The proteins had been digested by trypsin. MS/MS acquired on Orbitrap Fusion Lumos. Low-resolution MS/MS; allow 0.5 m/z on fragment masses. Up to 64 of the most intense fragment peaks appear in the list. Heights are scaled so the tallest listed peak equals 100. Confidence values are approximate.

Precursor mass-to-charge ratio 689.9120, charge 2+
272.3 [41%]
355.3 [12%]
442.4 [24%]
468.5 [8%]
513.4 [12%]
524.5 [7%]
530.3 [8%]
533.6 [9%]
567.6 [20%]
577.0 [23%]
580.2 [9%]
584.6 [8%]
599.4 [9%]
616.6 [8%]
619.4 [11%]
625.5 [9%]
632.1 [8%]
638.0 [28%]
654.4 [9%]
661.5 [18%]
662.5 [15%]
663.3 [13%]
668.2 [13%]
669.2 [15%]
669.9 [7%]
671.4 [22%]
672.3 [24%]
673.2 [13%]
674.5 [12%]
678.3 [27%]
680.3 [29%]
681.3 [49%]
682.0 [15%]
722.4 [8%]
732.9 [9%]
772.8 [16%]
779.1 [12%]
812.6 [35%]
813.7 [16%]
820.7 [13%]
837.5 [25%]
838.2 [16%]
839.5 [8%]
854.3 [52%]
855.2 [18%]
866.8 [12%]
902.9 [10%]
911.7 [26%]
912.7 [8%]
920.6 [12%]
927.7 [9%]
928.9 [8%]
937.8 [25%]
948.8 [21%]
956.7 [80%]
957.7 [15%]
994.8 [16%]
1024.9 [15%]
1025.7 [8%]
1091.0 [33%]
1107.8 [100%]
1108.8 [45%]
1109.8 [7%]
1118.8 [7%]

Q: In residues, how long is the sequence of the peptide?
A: 13 residues in total.

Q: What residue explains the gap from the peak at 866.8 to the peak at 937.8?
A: Between the peaks lies a gap of 71.0, matching alanine (A), for which the residue mass is 71.0.

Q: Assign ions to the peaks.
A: 272.3 (y2), 355.3 (b3), 442.4 (y4), 468.5 (b4), 513.4 (y5), 567.6 (b5), 577.0 (y11²⁺), 584.6 (y6), 681.3 (parent-H2O²⁺), 812.6 (y8), 813.7 (y8 M+1), 866.8 (b8), 911.7 (y9), 912.7 (y9 M+1), 937.8 (b9), 994.8 (b10), 1024.9 (y10), 1025.7 (y10 M+1), 1107.8 (b11), 1108.8 (b11 M+1)

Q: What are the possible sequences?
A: {"IIQLVNNAAGIPR": 0.99}

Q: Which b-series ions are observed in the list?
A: b3, b4, b5, b8, b9, b10 and b11.

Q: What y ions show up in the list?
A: y2, y4, y5, y6, y8, y9, y10 and y11.

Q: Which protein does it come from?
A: Fibronectin type III-like domain-containing protein (SELMODRAFT_426207, D8SVP2), residues 70 to 82; the same sequence is also encoded elsewhere (other genes: 1).

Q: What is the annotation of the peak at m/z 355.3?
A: Ion: b3. m/z: 355.3. Corresponds to the first 3 residues (IIQ), charge 1+.